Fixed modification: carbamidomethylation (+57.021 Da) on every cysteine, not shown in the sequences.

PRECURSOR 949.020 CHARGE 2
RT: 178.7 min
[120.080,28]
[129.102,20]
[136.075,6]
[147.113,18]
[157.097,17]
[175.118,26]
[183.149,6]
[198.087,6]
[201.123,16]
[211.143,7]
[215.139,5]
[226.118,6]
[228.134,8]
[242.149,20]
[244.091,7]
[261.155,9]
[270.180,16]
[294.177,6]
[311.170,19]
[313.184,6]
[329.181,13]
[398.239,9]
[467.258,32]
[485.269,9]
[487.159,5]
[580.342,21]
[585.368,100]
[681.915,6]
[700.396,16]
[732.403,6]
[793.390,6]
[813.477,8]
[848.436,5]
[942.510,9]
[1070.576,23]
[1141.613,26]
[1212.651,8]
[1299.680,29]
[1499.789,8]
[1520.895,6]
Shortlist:
- [+43.0058]-ILQSLSAAQELDPLTVR [secure]
Formula: C82H141N23O28
Theoretical neutral mass: 1896.0316 Da
Explained intensity: 78%
Protein: Adenylyltransferase and sulfurtransferase MOCS3 (MOCS3, O95396)
Position in protein: 424-440
Organism: Homo sapiens
Peaks accounted for:
[120.080,28] ?
[129.102,20] a1
[136.075,6] ?
[147.113,18] ?
[157.097,17] b1
[175.118,26] y1
[183.149,6] int PL-CO
[198.087,6] ?
[201.123,16] int SL
[211.143,7] int PL
[215.139,5] int LT
[226.118,6] ?
[228.134,8] ?
[242.149,20] int LQ
[244.091,7] ?
[261.155,9] ?
[270.180,16] b2
[294.177,6] ?
[311.170,19] int LQS-H2O
[313.184,6] ?
[329.181,13] int LQS
[398.239,9] b3
[467.258,32] b4-H2O
[485.269,9] b4
[487.159,5] ?
[580.342,21] b5-H2O
[585.368,100] y5
[681.915,6] ?
[700.396,16] y6
[732.403,6] ?
[793.390,6] ?
[813.477,8] y7
[848.436,5] ?
[942.510,9] y8
[1070.576,23] y9
[1141.613,26] y10
[1212.651,8] y11
[1299.680,29] y12
[1499.789,8] y14
[1520.895,6] ?

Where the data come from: organism=Homo sapiens. Recorded for this sample: run type: fraction series; strain: HEK293; material: cells; dose: 1 mg peptide; fraction: 01. The enzyme used for digestion was trypsin. Fragmentation by HCD.